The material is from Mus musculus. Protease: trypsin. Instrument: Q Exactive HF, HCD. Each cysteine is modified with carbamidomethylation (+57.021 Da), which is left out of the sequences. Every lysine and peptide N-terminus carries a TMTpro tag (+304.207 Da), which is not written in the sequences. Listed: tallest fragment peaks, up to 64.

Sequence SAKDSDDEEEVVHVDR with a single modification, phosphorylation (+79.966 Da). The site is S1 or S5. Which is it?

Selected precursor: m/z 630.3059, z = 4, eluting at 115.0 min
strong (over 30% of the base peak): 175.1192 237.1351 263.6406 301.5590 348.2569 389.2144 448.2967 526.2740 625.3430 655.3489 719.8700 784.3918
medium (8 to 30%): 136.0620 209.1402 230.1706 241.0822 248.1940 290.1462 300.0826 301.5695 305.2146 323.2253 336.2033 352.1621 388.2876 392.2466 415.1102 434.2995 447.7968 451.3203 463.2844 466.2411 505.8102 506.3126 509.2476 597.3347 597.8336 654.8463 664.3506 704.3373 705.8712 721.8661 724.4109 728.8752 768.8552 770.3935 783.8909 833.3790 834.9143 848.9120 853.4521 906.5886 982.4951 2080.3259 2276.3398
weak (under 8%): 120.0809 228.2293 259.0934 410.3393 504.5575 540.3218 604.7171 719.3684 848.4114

Site = S5; peptide = SAKDS(ph)DDEEEVVHVDR. The modification must be on S5, not on S1, to fit b1 at 392.2466, b3²⁺ at 448.2967 and b4²⁺ at 505.8102.

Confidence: 99%
Fragment assignments: 175.12 y1, 290.15 y2, 389.21 y3, 526.27 y4, 263.64 y4²⁺, 625.34 y5, 724.41 y6, 853.45 y7, 982.50 y8, 392.25 b1, 463.28 b2, 448.30 b3²⁺, 505.81 b4²⁺, 704.34 b7²⁺, 768.86 b8²⁺, 833.38 b9²⁺, 509.25 y4-NH3, 540.32 b5-H3PO4²⁺, 597.83 b6-H3PO4²⁺, 655.35 b7-H3PO4²⁺, 719.87 b8-H3PO4²⁺, 784.39 b9-H3PO4²⁺, 848.91 b10-H3PO4²⁺, 209.14 VH-CO internal, 237.14 VH internal, 241.08 EE-H2O internal, 259.09 EE internal, 336.20 VVH internal, 352.16 HVD internal, 305.21 tag ion, 506.31 b4²⁺ 13C